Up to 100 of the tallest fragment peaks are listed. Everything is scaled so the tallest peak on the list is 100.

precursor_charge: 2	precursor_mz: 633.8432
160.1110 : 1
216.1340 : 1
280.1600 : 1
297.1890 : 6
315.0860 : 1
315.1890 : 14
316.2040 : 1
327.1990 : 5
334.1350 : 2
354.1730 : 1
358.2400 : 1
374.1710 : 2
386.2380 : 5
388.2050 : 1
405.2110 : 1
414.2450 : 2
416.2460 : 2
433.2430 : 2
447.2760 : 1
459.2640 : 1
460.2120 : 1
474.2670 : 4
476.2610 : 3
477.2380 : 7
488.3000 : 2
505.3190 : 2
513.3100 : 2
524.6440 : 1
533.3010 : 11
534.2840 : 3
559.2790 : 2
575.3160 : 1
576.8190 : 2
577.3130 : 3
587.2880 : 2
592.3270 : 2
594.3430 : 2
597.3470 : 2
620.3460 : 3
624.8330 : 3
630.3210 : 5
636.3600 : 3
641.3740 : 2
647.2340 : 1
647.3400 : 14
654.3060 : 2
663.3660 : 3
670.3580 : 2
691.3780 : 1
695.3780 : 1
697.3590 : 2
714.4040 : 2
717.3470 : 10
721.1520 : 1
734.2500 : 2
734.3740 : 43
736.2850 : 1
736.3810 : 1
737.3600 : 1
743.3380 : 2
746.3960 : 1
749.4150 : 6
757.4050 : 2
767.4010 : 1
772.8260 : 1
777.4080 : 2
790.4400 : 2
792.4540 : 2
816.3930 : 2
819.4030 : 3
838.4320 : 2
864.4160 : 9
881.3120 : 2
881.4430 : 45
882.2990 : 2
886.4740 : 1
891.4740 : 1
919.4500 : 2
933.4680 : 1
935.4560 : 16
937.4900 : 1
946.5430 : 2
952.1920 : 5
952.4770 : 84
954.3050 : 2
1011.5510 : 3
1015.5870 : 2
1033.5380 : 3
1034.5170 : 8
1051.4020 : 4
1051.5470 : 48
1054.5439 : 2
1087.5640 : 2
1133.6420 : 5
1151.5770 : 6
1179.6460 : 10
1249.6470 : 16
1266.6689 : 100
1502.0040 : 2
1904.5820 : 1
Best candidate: SKVAFSAVRSTN [firm, 99%]
Modifications: none
Calculated mass: 1265.6728 Da
Mass error: -0.8 ppm
Bond coverage: 9 of 11
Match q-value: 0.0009
Protein match: Cerebellin-4 (Cbln4, Q8BME9)
Residues: 66-77
Organism: Mus musculus
Measured neutral mass: 1265.672 Da
Order not shown by the fragments: S10-N12
Ions assigned:
mz,ion
477.2380,y_4
647.3400,y_6
734.3740,y_7
881.4430,y_8
952.4770,y_9
1051.5470,y_10
1179.6460,y_11
216.1340,b_2
386.2380,b_4
533.3010,b_5
620.3460,b_6
691.3780,b_7
790.4400,b_8
946.5430,b_9
460.2120,y_4-NH3
559.2790,y_5-NH3
630.3210,y_6-NH3
717.3470,y_7-NH3
864.4160,y_8-NH3
935.4560,y_9-NH3
1033.5380,y_10-H2O
1034.5170,y_10-NH3
297.1890,b_3-H2O
358.2400,a_4
624.8330,precursor-H2O++
1266.6689,precursor
405.2110,internal VAFS
414.2450,internal SAVR

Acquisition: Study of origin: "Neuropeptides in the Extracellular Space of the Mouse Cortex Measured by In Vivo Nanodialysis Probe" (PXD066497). Species sampled: Mus musculus. No enzymatic digestion preceded the measurement of these peptides. Instrument = timsTOF Pro.